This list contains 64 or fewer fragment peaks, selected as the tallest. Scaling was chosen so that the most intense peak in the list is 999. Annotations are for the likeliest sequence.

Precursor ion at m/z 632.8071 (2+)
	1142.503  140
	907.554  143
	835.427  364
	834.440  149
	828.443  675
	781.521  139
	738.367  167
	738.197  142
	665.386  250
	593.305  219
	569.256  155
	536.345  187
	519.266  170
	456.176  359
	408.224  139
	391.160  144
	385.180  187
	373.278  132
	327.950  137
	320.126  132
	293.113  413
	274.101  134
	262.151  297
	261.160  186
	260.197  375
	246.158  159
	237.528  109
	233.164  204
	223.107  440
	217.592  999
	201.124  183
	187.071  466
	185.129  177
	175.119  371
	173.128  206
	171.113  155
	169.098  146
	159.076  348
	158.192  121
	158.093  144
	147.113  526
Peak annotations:
y1 +K 147.11
y2 +L 260.20
y3 +L 373.28
y4 +Y 536.35
y5 +E 665.39
y6 +Y 828.44
b2 +AD 187.07
b3 +S 274.10
a2 159.08
internal-YYE 456.18
internal-YEYL 569.26
First choice: ADSYYEYLLK (confident)
Chemical formula: C60H85N11O19; Mass error: -2.1 ppm; Bond coverage: 8 of 9; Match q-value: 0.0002; Protein's organism: Homo sapiens

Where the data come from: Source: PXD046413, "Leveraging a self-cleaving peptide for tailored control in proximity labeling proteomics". The sample was sourced from Homo sapiens. Digested with trypsin. Instrument of acquisition: Q Exactive HF. Fragments with a clear isotope pattern were recalculated as singly charged ions.